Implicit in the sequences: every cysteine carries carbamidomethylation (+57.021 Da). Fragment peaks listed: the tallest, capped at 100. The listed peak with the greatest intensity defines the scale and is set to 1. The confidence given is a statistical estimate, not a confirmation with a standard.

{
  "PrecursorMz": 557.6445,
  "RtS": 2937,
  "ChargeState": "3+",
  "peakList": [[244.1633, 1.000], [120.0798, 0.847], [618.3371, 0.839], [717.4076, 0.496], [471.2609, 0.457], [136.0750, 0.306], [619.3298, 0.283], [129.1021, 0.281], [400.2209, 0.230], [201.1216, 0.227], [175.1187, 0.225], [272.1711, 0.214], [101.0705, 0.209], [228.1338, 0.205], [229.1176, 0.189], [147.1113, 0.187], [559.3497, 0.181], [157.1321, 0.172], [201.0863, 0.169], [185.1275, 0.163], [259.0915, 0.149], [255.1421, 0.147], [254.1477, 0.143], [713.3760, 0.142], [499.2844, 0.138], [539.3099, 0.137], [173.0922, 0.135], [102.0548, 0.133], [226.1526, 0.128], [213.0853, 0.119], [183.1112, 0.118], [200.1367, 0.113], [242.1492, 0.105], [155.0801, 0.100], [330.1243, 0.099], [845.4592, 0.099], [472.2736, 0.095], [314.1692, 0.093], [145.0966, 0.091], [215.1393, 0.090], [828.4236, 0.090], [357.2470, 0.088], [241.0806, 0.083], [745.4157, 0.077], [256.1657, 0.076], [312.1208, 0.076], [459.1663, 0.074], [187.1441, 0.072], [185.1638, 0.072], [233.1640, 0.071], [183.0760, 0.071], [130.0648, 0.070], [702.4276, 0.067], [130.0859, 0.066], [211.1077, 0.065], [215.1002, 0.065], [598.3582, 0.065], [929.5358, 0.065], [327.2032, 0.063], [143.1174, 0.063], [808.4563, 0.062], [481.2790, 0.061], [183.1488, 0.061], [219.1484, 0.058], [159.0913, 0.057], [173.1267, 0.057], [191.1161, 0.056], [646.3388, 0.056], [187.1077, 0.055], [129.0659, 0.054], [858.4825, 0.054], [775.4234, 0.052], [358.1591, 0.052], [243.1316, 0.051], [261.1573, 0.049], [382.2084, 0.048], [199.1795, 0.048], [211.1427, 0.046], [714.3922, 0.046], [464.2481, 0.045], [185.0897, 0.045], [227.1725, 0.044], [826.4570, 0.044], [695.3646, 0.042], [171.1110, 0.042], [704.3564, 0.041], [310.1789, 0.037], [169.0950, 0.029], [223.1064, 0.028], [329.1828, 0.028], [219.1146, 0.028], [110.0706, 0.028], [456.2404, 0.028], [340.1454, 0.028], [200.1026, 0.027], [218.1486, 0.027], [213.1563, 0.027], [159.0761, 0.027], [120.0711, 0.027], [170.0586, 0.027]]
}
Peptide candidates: {"ATVQVVDLQVFAQPR": 0.99}
Calculated monoisotopic mass: 1669.9152 Da | Error: -2.1 ppm | Explained intensity: 58% | Backbone bonds with an ion: 11 of 14 | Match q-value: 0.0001 | Observed mass: 1669.912 Da
Peak assignments:
  175.1187 y(1)
  272.1711 y(2)
  471.2609 y(4)
  618.3371 y(5)
  717.4076 y(6)
  845.4592 y(7)
  173.0922 b(2)
  400.2209 b(4)
  499.2844 b(5)
  598.3582 b(6)
  713.3760 b(7)
  826.4570 b(8)
  255.1421 y(2)-17
  828.4236 y(7)-17
  155.0801 b(2)-18
  254.1477 b(3)-18
  382.2084 b(4)-18
  481.2790 b(5)-18
  695.3646 b(7)-18
  808.4563 b(8)-18
  145.0966 a(2)
  244.1633 a(3)
  173.1267 int TV-28
  183.1112 int TV-18
  187.1077 int VD-28
  191.1161 int FA-28
  200.1026 int AQ
  201.1216 int TV
  215.1002 int VD
  219.1146 int FA
  228.1338 int VQ
  229.1176 int DL
  242.1492 int LQ
  314.1692 int VVD
  327.2032 int VQV
  329.1828 int TVQ
  101.0705 immonium Q
  120.0798 immonium F

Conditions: The biological source of the sample is Arabidopsis thaliana. Sample details: strain: Col-0; material: seedling nuclei; time: 15-day-old seedlings; medium: MS medium with 1% sucrose; extract: nuclear protein extract. Enzymatic digestion was performed using trypsin. Measurements were performed with Q Exactive Plus as the instrument.